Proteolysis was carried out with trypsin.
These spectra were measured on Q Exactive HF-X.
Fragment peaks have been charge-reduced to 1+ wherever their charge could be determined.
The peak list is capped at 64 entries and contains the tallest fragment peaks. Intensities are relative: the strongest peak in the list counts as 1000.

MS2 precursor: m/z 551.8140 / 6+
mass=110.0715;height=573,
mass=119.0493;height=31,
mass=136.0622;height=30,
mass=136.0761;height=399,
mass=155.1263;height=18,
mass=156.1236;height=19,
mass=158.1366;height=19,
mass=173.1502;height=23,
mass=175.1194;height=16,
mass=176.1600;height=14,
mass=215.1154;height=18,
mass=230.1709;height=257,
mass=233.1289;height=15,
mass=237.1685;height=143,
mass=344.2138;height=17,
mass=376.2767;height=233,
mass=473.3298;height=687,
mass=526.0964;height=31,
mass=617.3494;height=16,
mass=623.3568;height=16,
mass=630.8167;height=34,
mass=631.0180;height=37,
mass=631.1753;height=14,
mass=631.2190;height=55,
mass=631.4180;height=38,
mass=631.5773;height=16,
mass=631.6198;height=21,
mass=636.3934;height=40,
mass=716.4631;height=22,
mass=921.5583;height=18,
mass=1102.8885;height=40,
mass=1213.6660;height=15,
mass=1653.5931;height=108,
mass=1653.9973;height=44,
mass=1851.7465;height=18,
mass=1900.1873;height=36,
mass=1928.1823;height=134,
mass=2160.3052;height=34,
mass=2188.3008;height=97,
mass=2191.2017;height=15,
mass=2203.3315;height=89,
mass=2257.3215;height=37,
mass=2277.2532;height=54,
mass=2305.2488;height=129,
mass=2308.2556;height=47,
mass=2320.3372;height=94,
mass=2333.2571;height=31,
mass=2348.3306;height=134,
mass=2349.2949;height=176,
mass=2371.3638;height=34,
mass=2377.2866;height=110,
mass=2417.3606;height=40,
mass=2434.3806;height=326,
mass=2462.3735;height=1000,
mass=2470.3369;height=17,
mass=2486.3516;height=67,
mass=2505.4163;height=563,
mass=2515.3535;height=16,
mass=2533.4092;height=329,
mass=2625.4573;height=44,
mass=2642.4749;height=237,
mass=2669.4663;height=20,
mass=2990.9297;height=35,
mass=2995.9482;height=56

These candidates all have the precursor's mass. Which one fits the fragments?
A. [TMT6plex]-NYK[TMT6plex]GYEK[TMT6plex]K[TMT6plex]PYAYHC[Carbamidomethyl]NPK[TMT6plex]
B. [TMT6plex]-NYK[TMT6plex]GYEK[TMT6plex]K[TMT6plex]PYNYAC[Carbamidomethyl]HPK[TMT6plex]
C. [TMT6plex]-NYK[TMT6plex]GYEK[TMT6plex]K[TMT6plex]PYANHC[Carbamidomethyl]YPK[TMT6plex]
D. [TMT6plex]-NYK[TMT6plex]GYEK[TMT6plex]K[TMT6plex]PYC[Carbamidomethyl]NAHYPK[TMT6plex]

Best fit: D

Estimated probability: 0.99
Fragment annotation:
m/z 110.0715: immonium H
m/z 136.0761: immonium Y
m/z 230.1709: cleaved tag
m/z 237.1685: y2²⁺
m/z 344.2138: b1
m/z 376.2767: y1
m/z 473.3298: y2
m/z 636.3934: y3
m/z 921.5583: b4
m/z 1213.6660: b6
m/z 1900.1873: a8
m/z 1928.1823: b8
m/z 2160.3052: a10
m/z 2188.3008: b10
m/z 2320.3372: a11
m/z 2348.3306: b11
m/z 2434.3806: a12
m/z 2462.3735: b12
m/z 2505.4163: a13
m/z 2533.4092: b13